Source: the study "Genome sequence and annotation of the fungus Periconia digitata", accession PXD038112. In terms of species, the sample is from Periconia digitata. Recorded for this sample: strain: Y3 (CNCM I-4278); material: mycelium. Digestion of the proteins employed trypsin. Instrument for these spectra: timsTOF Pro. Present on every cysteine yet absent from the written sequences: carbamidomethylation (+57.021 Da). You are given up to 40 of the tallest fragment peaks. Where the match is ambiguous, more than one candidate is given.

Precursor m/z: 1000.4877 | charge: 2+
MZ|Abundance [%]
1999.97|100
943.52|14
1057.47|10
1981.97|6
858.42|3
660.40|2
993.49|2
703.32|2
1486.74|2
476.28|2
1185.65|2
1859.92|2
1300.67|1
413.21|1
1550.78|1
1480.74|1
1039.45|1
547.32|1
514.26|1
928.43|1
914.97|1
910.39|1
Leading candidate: NGLQTGEDLEPGELASITR
Confidence: 99%
Modified residues: none
Elemental formula: C83H138N24O33
Theoretical neutral mass: 1998.9858 Da
Precursor mass error: -12.5 ppm
Explained intensity: 27%
Cleavages seen: 11 of 18
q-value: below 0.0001
Observed mass: 1998.961 Da
Order taken from the database: N1-G2, G6-E7, P11-E13, S16-R19
Assignments:
476.28 y4
547.32 y5
660.40 y6
943.52 y9
1185.65 y11
1300.67 y12
1486.74 y14
858.42 y16^2+
914.97 y17^2+
413.21 b4
514.26 b5
928.43 b9
1057.47 b10
1039.45 b10-H2O